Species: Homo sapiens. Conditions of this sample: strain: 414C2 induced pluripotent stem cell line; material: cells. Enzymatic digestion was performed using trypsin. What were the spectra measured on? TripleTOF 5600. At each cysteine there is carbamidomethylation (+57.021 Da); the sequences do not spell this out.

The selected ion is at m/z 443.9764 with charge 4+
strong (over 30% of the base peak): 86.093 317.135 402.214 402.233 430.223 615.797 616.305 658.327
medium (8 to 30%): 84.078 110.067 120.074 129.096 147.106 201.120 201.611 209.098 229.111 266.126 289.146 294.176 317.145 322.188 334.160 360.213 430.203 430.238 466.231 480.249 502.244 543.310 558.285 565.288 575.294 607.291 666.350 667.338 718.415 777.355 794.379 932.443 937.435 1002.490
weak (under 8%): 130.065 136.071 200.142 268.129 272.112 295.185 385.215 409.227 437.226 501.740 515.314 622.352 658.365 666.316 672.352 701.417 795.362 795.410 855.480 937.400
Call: RCILDLAHQWGEFK
Chance of being right: 0.99
Modified residues: only the fixed ones; Theoretical neutral mass: 1771.8828 Da; Mass error: -3.6 ppm; Explained intensity: 53%; Bonds covered: 10 of 13; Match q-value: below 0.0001; Protein match: Branched-chain-amino-acid aminotransferase, cytosolic (BCAT1, P54687); Position in protein: 292-305; Organism: Homo sapiens; Neutral mass: 1771.876 Da
Peak identities:
294.18  y2
480.25  y4
666.32  y5
794.38  y6
466.23  y7++
1002.49  y8
501.74  y8++
558.29  y9++
615.80  y10++
672.35  y11++
317.14  b2
430.22  b3
543.31  b4
658.33  b5
777.36  y6-NH3
607.29  y10-NH3++
667.34  b11-NH3++
289.15  a2
402.23  a3
515.31  a4
266.13  internal HQ
322.19  internal LAH
616.31  y10++ isotope